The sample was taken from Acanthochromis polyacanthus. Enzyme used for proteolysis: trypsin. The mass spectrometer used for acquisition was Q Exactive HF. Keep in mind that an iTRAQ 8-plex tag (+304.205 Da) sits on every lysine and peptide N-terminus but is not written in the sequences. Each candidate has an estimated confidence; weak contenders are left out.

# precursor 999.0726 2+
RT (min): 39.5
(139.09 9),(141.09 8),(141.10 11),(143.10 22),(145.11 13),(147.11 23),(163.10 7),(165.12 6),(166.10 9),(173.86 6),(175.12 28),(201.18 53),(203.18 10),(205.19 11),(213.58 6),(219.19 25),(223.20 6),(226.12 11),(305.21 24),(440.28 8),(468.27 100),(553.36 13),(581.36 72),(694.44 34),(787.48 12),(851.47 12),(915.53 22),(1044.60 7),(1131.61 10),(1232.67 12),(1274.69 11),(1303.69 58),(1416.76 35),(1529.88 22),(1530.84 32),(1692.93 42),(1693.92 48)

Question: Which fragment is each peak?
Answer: 175.12 = y1 | 226.12 = internal QP | 305.21 = whole tag | 440.28 = a1 | 468.27 = b1 | 553.36 = a2 | 581.36 = b2 | 694.44 = b3 | 787.48 = y7 | 915.53 = y8 | 1131.61 = y10 | 1232.67 = y11 | 1303.69 = y12 | 1416.76 = y13 | 1529.88 = y14 | 1692.93 = b13-NH3 | 1693.92 = b13-NH3 iso1

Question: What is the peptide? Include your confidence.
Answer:
- YLIATSEQPIAAFLR [firm, 99%]

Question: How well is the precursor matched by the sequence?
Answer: Calculated m/z 999.0723 implies an error of +0.3 ppm.

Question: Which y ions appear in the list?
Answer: y1, y7, y8, y10, y11, y12, y13 and y14.

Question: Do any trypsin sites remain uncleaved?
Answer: Missed cleavages: none.